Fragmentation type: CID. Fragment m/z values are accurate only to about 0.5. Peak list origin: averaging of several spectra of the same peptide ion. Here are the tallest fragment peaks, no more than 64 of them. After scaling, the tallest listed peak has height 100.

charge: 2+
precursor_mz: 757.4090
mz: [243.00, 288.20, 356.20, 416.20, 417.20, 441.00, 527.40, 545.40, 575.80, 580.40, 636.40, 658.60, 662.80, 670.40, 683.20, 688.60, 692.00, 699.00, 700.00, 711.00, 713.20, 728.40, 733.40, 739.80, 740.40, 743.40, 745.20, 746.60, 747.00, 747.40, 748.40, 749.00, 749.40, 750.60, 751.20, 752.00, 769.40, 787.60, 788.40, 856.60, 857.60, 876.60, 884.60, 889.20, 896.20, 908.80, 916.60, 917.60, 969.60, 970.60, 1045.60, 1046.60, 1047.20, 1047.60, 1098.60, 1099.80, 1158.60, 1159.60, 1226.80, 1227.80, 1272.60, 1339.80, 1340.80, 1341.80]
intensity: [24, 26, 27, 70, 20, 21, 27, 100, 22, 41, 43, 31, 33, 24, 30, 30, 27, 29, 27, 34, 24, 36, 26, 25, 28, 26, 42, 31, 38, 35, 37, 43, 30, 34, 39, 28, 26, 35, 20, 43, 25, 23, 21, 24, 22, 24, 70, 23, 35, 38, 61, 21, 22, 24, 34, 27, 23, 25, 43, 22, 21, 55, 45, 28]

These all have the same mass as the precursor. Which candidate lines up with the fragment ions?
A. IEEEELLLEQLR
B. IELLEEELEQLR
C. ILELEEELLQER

B - IELLEEELEQLR. Totals of matched b and y ions: 13 for A, 16 for B and 10 for C.

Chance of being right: 99%
Assigned peaks: 545.40 (y4), 916.60 (y7), 1045.60 (y8), 1339.80 (b11), 1340.80 (b11 13C), 636.40 (y10++), 856.60 (b7), 1226.80 (b10), 748.40 (parent-H2O++), 969.60 (b8), 787.60 (y6), 1098.60 (b9), 658.60 (y5), 527.40 (y4-H2O), 692.00 (y11-H2O++), 356.20 (b3), 288.20 (y2), 857.60 (b7 13C), 917.60 (y7 13C), 1158.60 (y9), 1227.80 (b10 13C), 1046.60 (y8 13C), 788.40 (y6 13C)